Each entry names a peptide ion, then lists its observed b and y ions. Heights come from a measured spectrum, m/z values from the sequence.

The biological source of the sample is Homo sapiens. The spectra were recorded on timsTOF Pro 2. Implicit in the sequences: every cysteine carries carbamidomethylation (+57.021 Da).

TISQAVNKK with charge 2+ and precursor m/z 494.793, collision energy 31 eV
- m=774.447 i=100 "y7"
- m=559.356 i=86 "y5"
- m=389.251 i=23 "y3"
- m=887.531 i=21 "y8"
- m=687.415 i=19 "y6"
- m=488.319 i=9 "y4"

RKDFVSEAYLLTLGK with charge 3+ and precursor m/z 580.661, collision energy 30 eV
- m=644.434 i=100 "y6"
- m=418.266 i=79 "y4"
- m=531.350 i=66 "y5"
- m=547.299 i=55 "b4"
- m=317.218 i=46 "y3"
- m=605.317 i=45 "b10^2"
- m=204.134 i=43 "y2"
- m=1094.609 i=41 "y10"
- m=467.243 i=38 "b8^2"
- m=733.399 i=35 "b6"
- m=933.479 i=34 "b8"
- m=1209.626 i=31 "b10"
- m=285.203 i=29 "b2"
- m=1096.542 i=26 "b9"
- m=807.497 i=25 "y7"
- m=400.230 i=22 "b3"
- m=862.442 i=22 "b7"
- m=878.535 i=22 "y8"
- m=646.367 i=21 "b5"

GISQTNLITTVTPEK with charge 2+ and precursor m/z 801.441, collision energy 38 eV
- m=474.256 i=100 "y4"
- m=674.372 i=67 "y6"
- m=1216.678 i=64 "y11"
- m=373.208 i=62 "y3"
- m=888.504 i=62 "y8"
- m=775.420 i=57 "y7"
- m=1115.631 i=56 "y10"
- m=573.324 i=52 "y5"
- m=1001.588 i=47 "y9"
- m=827.462 i=33 "b8"
- m=714.378 i=31 "b7"
- m=1128.626 i=31 "b11"
- m=1229.674 i=31 "b12"
- m=1344.737 i=27 "y12"
- m=1431.769 i=26 "y13"
- m=928.510 i=23 "b9"
- m=487.251 i=19 "b5"
- m=601.294 i=17 "b6"
- m=258.145 i=17 "b3"
- m=386.203 i=17 "b4"

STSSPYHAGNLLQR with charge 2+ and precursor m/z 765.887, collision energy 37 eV
- m=303.178 i=100 "y2"
- m=760.326 i=97 "b7"
- m=771.447 i=97 "y7"
- m=700.410 i=65 "y6"
- m=831.363 i=57 "b8"
- m=623.267 i=55 "b6"
- m=460.204 i=47 "b5"
- m=1071.569 i=40 "y9"
- m=908.506 i=38 "y8"
- m=1255.654 i=33 "y11"
- m=1168.622 i=18 "y10"

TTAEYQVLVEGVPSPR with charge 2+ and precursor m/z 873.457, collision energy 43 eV
- m=456.257 i=100 "y4"
- m=840.457 i=60 "y8"
- m=953.541 i=52 "y9"
- m=741.389 i=36 "y7"
- m=1052.610 i=35 "y10"
- m=566.246 i=33 "b5"
- m=612.346 i=33 "y6"
- m=555.325 i=32 "y5"
- m=906.457 i=28 "b8"
- m=793.373 i=27 "b7"
- m=1180.668 i=26 "y11"
- m=1343.732 i=20 "y12"
- m=359.204 i=18 "y3"
- m=272.172 i=16 "y2"
- m=274.140 i=13 "b3"
- m=403.182 i=11 "b4"
- m=694.304 i=11 "b6"
- m=1134.568 i=11 "b10"
- m=1005.525 i=6 "b9"
- m=1543.812 i=6 "y14"

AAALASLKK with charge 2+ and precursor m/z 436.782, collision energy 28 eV
- m=546.361 i=100 "y5"
- m=388.292 i=76 "y3"
- m=659.445 i=60 "y6"
- m=730.482 i=60 "y7"
- m=275.208 i=37 "y2"
- m=398.240 i=28 "b5"
- m=485.272 i=28 "b6"
- m=475.324 i=27 "y4"
- m=801.519 i=13 "y8"

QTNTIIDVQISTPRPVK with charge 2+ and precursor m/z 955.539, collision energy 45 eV
- m=445.204 i=100 "b4"
- m=784.468 i=83 "y7"
- m=1352.790 i=73 "y12"
- m=786.399 i=68 "b7"
- m=697.436 i=64 "y6"
- m=1124.679 i=64 "y10"
- m=558.288 i=59 "b5"
- m=1213.642 i=41 "b11"
- m=1239.706 i=36 "y11"
- m=596.388 i=30 "y5"
- m=1025.610 i=21 "y9"
- m=1566.921 i=18 "y14"
- m=1465.874 i=17 "y13"